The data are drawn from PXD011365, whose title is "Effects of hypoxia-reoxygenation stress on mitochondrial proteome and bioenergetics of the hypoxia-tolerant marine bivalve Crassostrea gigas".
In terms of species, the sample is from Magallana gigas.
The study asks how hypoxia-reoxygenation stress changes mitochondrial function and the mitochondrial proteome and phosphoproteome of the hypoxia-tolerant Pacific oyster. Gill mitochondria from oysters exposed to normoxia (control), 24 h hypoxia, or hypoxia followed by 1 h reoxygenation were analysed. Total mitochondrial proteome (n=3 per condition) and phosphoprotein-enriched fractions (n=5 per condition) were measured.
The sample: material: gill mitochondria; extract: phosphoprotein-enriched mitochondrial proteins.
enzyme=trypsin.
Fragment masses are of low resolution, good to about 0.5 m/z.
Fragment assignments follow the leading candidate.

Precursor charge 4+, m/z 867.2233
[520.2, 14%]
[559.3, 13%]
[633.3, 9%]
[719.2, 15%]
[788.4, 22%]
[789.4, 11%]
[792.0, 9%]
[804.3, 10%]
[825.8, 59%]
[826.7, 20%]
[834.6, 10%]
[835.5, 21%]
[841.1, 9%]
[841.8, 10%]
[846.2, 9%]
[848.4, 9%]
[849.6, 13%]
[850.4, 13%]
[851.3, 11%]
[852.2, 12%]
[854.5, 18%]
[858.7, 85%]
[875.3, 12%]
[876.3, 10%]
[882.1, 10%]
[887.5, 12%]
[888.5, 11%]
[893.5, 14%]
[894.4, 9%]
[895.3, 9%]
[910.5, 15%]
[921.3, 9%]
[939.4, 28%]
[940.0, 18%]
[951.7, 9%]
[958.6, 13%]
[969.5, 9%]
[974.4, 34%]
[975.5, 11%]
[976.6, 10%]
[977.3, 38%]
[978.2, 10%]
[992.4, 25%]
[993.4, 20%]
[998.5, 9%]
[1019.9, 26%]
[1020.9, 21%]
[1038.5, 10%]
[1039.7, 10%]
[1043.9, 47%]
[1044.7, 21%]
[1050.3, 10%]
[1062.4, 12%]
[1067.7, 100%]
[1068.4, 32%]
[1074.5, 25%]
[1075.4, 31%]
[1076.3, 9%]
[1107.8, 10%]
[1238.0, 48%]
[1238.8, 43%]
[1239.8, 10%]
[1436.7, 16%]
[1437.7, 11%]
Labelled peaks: {"y5": 559.3, "y7 +TQ": 788.4, "y8 +V": 887.5, "y13": 1436.7, "y17 2+": 969.5, "y19 2+ +PI": 1074.5, "y22 2+ +PTK": 1238.0, "y22 3+": 825.8, "y23 3+ +V": 858.7, "y26 3+ +GNA": 939.4, "y27 3+ +L": 977.3, "y29 3+ +AE": 1043.9, "y30 3+ +A": 1067.7, "b9": 893.5, "b10 +V": 992.4, "b17 2+": 895.3, "b18 2+ +L": 951.7, "b5-H2O": 520.2, "b6-H2O": 633.3, "b8-H2O": 804.3, "b10-H2O": 974.4, "y7 13C": 789.4, "b9 13C": 894.4, "b10-H2O 13C": 975.5, "y13 13C": 1437.7}
Best match: EHAAELGNAVPTKPILFLKPTTSYVTQGQNIK
Assignment confidence: firm
Modified residues: none
Theoretical neutral mass: 3464.8668 Da
Mass error: -0.8 ppm
Bonds covered: 14 of 31